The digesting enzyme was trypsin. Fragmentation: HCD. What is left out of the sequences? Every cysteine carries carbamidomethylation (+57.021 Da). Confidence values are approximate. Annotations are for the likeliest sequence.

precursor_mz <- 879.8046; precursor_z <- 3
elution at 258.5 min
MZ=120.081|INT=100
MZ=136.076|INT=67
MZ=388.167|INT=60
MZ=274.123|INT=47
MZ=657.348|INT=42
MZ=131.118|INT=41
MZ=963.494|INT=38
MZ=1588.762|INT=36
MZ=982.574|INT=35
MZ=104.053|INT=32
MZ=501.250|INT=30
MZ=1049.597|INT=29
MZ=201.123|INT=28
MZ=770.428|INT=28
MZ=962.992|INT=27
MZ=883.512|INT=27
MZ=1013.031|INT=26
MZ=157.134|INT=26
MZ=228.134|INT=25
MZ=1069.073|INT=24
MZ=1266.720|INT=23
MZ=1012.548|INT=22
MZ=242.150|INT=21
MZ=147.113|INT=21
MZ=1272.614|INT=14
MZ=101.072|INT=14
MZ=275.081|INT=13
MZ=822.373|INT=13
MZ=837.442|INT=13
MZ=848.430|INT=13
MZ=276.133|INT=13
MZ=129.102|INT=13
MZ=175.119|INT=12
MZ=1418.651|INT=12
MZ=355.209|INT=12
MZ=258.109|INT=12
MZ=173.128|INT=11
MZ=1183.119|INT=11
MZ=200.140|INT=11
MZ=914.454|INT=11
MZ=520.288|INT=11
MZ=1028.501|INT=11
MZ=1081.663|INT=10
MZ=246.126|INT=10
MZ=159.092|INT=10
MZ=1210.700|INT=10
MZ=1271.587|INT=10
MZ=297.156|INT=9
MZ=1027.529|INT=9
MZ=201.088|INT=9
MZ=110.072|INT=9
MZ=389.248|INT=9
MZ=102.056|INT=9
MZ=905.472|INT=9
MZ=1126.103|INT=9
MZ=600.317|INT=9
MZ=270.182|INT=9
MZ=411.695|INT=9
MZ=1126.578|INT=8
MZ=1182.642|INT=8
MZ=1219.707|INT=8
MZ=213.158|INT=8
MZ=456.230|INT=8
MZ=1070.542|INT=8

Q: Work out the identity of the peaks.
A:
  175.119 y1
  389.248 y3
  520.288 y4
  657.348 y5
  770.428 y6
  883.512 y7
  982.574 y8
  1081.663 y9
  1266.720 y11
  905.472 y15++
  962.992 y16++
  1012.548 y17++
  1069.073 y18++
  1182.642 y20++
  274.123 b2
  388.167 b3
  501.250 b4
  246.126 a2
  101.072 imm Q
  102.056 imm E
  104.053 imm M
  110.072 imm H
  159.092 imm W
  963.494 y16++ 13C

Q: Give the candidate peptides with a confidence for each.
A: LCNLLVDVEEWGQVVIIHMLTR (99%)

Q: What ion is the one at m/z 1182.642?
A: Ion y20++ is the peak at m/z 1182.642: the last 20 residues (NLLVDVEEWGQVVIIHMLTR), charge 2+.

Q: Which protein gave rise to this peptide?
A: AP-3 complex subunit beta-1 (AP3B1, O00203), residues 229 to 250.